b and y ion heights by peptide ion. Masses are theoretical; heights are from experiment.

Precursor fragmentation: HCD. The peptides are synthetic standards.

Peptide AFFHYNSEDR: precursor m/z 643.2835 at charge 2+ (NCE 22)
175.1190 15 y1
219.1128 14 b2
290.1459 22 y2
366.1812 4 b3
419.1885 2 y3
460.6965 63 y7++
503.2401 24 b4
506.2205 6 y4
534.2307 100 y8++
607.7649 22 y9++
620.2634 24 y5
666.3035 17 b5
780.3464 6 b6
783.3268 49 y6
920.3857 30 y7
996.4210 11 b8
1067.4541 13 y8
1111.4480 11 b9

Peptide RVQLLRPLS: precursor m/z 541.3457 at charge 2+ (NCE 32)
106.0499 6 y1
219.1339 3 y2
256.1768 5 b2
305.7054 11 b5++
316.1867 42 y3
383.7560 100 b6++
432.2823 5 b7++
472.2878 9 y4
488.8244 73 b8++
497.3195 29 b4
585.3719 9 y5
610.4035 28 b5
698.4559 13 y6
766.5046 7 b6
826.5145 29 y7
925.5829 32 y8

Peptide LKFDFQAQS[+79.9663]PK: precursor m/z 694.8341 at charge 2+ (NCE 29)
147.1128 7 y1
242.1863 49 b2
244.1656 25 y2
389.2547 19 b3
411.1639 9 y3
504.2816 10 b4
610.2596 19 y5
638.2921 38 y10++
651.3501 7 b5
779.4086 5 b6
885.3866 21 y7
978.5043 4 b8
1000.4136 36 y8
1147.4819 100 y9

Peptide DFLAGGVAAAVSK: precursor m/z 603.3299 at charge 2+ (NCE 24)
147.1128 1 y1
234.1448 12 y2
263.1026 91 b2
333.2133 5 y3
376.1867 69 b3
404.2504 6 y4
447.2238 22 b4
472.2822 18 y11++
475.2875 8 y5
504.2453 5 b5
546.3246 21 y6
561.2667 4 b6
645.3930 7 y7
660.3351 4 b7
702.4145 20 y8
731.3723 2 b8
759.4359 100 y9
802.4094 2 b9
830.4730 92 y10
873.4465 2 b10
943.5571 19 y11
972.5149 2 b11